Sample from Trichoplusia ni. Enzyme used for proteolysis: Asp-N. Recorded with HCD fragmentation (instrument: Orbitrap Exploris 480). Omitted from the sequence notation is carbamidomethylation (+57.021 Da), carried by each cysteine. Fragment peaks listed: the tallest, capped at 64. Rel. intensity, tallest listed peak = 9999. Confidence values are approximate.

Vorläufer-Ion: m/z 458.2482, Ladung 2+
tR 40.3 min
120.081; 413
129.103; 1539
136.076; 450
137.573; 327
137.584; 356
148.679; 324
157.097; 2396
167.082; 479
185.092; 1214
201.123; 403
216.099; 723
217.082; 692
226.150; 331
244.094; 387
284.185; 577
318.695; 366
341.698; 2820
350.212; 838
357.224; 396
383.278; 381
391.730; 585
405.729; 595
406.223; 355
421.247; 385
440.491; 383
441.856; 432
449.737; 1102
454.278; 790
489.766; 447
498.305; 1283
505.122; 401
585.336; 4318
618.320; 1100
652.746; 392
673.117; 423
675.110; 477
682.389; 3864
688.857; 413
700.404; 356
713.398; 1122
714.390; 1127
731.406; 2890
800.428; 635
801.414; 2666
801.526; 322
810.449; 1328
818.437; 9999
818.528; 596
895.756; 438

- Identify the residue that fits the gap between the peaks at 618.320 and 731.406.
  A gap of 113.086 fits leucine or isoleucine (L/I), residue mass 113.084.

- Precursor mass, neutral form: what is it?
  Taking the proton mass 1.00728 off the m/z and then multiplying by 2 gives 914.482 Da.

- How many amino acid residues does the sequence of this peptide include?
  Its length is 8 residues.

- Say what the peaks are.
  618.320 (y5+), 731.406 (y6+), 818.437 (y7+), 185.092 (b2+), 454.278 (b4+), 284.185 (b5++), 682.389 (b6+), 341.698 (b6++), 810.449 (b7+), 405.729 (b7++), 216.099 (y2-H2O+), 217.082 (y2-NH3+), 713.398 (y6-H2O+), 800.428 (y7-H2O+), 801.414 (y7-NH3+), 167.082 (b2-H2O+), 157.097 (a2+), 449.737 (prec-NH3++), 201.123 (int. SL), 244.094 (int. DQ), 357.224 (int. SLR), 383.278 (int. LRI), 498.305 (int. LRID)

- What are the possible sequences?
  PSLRIDQS
Match confidence: 99%

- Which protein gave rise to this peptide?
  Rab5 GDP/GTP exchange factor isoform X1 (LOC113504389, A0A7E5WP38), residues 21 to 28.

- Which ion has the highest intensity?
  Identity of m/z 818.437: y7+ - the last 7 residues (SLRIDQS), charge 1+.